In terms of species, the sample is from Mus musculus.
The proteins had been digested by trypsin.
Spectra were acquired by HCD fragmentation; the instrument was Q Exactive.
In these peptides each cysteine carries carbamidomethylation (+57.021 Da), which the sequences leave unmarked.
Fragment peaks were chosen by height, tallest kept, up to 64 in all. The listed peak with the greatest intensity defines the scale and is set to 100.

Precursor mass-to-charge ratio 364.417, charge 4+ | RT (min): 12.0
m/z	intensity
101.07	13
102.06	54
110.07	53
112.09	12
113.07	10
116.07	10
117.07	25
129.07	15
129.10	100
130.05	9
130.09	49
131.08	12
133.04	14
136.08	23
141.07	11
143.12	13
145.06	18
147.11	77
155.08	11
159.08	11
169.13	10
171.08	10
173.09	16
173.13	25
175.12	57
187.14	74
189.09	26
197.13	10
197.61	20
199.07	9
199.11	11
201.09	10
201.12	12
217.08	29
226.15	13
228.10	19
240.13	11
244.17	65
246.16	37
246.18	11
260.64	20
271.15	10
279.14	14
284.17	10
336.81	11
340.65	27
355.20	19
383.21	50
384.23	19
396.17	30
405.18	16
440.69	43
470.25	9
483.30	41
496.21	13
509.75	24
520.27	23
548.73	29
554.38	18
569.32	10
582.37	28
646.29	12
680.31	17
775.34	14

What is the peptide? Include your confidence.
GSTISEAECHHAR 99%

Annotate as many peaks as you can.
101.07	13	none
102.06	54	imm(E)
110.07	53	imm(H)
112.09	12	imm(R-NH3)
113.07	10	none
116.07	10	none
117.07	25	a2
129.07	15	none
129.10	100	none
130.05	9	none
130.09	49	none
131.08	12	none
133.04	14	imm(C(cam))
136.08	23	none
141.07	11	none
143.12	13	none
145.06	18	b2
147.11	77	none
155.08	11	none
159.08	11	none
169.13	10	none
171.08	10	none
173.09	16	none
173.13	25	none
175.12	57	y1
187.14	74	none
189.09	26	none
197.13	10	none
197.61	20	none
199.07	9	none
199.11	11	none
201.09	10	none
201.12	12	none
217.08	29	none
226.15	13	none
228.10	19	b3-H2O
240.13	11	none
244.17	65	none
246.16	37	y2
246.18	11	none
260.64	20	y4 2+
271.15	10	none
279.14	14	none
284.17	10	none
336.81	11	none
340.65	27	y5 2+
355.20	19	none
383.21	50	y3
384.23	19	none
396.17	30	y6-H2O 2+
405.18	16	y6 2+
440.69	43	y7 2+
470.25	9	none
483.30	41	none
496.21	13	y8-H2O 2+
509.75	24	none
520.27	23	y4
548.73	29	y9 2+
554.38	18	none
569.32	10	none
582.37	28	none
646.29	12	none
680.31	17	y5
775.34	14	none

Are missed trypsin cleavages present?
There are none.

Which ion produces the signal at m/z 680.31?
m/z 680.31 = y5; the last 5 residues (CHHAR), charge 1+.

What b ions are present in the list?
b2.

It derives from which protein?
PHD finger protein 24 (Phf24, Q80TL4), residues 308 to 320.